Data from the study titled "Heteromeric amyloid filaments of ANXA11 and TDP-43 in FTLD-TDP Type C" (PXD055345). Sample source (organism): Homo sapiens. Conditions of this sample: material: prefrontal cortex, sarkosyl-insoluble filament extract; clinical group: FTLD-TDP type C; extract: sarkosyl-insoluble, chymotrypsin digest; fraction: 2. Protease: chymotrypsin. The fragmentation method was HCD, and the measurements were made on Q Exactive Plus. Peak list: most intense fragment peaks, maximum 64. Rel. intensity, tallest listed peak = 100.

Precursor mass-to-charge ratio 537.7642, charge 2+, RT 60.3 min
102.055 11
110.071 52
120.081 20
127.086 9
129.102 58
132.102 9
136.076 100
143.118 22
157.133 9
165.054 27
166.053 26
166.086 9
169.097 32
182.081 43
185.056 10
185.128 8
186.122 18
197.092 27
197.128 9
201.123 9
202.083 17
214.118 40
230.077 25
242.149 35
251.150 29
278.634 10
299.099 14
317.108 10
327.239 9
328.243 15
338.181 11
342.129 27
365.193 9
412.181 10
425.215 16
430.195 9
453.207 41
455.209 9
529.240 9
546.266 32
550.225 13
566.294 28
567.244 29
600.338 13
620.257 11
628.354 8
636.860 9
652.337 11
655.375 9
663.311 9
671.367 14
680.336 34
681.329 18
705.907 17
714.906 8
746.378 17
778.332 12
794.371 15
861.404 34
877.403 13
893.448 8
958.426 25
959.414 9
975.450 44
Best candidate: VNDSLHLNY [99%]
Calculated mass: 1073.5142 Da
Share of listed intensity explained: 42%
Neutral mass: 1073.514 Da
Order taken from the database: S4-L5, H6-N8
What each peak is:
  110.071 Imm-H
  136.076 Imm-Y
  182.081 y1
  186.122 a2
  197.092 b2-17
  214.118 b2
  299.099 int. NDS-18
  317.108 int. NDS
  338.181 int. SLH
  365.193 int. HLN
  430.195 int. NDSL
  453.207 int. DSLH
  529.240 y4-17
  546.266 y4
  746.378 y6
  861.404 y7
  893.448 b8
  958.426 y8-17
  975.450 y8